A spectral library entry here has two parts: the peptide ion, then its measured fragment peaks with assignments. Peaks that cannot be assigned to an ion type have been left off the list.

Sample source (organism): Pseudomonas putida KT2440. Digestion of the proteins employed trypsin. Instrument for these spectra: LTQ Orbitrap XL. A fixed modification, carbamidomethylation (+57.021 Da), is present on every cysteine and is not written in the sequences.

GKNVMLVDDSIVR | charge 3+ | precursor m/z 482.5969
104.053	11	imm(M)
173.129	3	SI-CO internal
175.118	32	y1
186.124	10	b2
201.123	9	SI internal
274.187	17	y2
387.269	9	y3
474.302	38	y4
530.273	17	b5
589.327	39	y5
643.358	33	b6
704.355	100	y6
803.422	19	y7
Posterior probability: 0.99